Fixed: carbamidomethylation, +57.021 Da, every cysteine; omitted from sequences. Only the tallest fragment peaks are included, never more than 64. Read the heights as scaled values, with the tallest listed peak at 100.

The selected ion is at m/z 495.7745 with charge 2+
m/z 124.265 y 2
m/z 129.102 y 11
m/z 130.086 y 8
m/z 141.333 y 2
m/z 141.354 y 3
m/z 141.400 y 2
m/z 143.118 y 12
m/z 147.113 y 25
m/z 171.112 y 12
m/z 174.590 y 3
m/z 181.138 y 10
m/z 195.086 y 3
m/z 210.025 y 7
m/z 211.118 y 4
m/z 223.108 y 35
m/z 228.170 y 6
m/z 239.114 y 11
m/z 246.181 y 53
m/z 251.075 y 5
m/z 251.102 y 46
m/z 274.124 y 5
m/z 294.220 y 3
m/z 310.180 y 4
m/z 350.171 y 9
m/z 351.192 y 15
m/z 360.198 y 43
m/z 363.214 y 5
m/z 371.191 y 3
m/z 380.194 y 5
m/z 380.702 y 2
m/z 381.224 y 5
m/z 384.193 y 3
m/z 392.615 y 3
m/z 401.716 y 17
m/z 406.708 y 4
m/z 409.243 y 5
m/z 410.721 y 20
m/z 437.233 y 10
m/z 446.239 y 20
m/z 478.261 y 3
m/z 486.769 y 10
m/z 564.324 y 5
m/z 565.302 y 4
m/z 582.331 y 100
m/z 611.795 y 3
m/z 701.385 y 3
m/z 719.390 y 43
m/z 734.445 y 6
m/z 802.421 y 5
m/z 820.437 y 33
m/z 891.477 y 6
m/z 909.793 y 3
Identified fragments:
y5 582.331
y6 2+ 360.198
y6 719.390
y7 820.437
y8 2+ 446.239
y7 2+ 410.721
y7-H2O 2+ 401.716
y6-H2O 2+ 351.192
a2 143.118
b2 171.112
internal-TH 239.114
y8-H2O 2+ 437.233
y1 181.138
p-H2O 2+ 486.769
y8 891.477
y5-H2O 564.324
y7-H2O 802.421
y5-NH3 565.302
internal-TH-CO 211.118
y2 294.220
y6-H2O 701.385
Sequence: VATHSSNIR(+6)
Probability: 99%
Runners-up: n/a
PTMs: a heavy SILAC label on R9 | Elemental formula: C34[13C]6H69N15O14 | Monoisotopic mass: 989.5350 Da | Error: -0.5 ppm | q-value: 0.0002 | From protein: MAP7 domain-containing protein 3 (MAP7D3, Q8IWC1) | Position in protein: 43-51 | Organism: Homo sapiens

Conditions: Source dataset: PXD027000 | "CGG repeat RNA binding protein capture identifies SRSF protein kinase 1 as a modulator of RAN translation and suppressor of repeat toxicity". In terms of species, the sample is from Homo sapiens. The sample: strain: HEK293T; material: cells; extract: FLAG pull-down of PP7-tagged RNA. Proteins were cut into peptides with trypsin. For these measurements the instrument was Orbitrap Fusion and fragmentation was done by HCD.